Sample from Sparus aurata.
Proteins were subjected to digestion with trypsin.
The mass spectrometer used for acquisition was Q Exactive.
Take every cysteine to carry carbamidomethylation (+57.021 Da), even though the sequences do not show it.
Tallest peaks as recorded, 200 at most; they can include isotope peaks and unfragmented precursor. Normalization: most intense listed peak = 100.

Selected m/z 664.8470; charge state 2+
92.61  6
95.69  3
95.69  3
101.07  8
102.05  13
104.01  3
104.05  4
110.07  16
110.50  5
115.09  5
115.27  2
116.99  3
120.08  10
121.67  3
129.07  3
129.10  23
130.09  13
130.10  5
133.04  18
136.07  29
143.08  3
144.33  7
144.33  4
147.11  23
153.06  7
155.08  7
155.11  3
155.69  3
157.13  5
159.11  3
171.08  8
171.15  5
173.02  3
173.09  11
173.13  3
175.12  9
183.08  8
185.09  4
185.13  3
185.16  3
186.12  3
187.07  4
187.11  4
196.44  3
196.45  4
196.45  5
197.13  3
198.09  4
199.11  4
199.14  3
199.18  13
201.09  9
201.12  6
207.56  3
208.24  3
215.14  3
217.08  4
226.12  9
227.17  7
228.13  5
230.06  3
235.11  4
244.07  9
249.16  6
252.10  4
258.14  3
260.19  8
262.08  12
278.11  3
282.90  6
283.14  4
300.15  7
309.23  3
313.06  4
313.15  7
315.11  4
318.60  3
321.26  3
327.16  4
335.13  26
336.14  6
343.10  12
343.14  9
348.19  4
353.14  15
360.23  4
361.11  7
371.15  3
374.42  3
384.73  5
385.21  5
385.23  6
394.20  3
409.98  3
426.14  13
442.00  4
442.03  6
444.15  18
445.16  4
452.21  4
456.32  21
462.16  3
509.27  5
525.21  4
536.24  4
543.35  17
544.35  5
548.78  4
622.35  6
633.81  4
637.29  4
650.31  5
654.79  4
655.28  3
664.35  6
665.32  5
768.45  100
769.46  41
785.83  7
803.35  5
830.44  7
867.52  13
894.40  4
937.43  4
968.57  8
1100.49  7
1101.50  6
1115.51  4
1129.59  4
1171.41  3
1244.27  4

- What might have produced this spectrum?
    EACTVPQSPVLK (prob. 99%)

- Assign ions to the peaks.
  147.11 y(1); 260.19 y(2); 456.32 y(4); 543.35 y(5); 768.45 y(7); 384.73 y(7)^2; 867.52 y(8); 968.57 y(9); 201.09 b(2); 361.11 b(3); 462.16 b(4); 129.10 y(1)-18; 130.09 y(1)-17; 183.08 b(2)-18; 343.10 b(3)-18; 444.15 b(4)-18; 102.05 a(1); 173.09 a(2); 313.15 PQS internal; 509.27 PQSPV internal; 622.35 PQSPVL internal; 101.07 Q immonium; 133.04 C(cam) immonium; 445.16 b(4)-18 13C; 544.35 y(5) 13C; 769.46 y(7) 13C

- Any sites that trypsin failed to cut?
  No, none.

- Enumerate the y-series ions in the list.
  y1, y2, y4, y5, y7, y8 and y9.

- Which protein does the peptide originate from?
  Zinc finger CCCH-type containing 11A (zc3h11a, A0A671UBU3), residues 854 to 865.

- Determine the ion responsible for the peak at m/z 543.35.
  Ion: y(5). m/z: 543.35. Corresponds to the last 5 residues (SPVLK), charge 1+.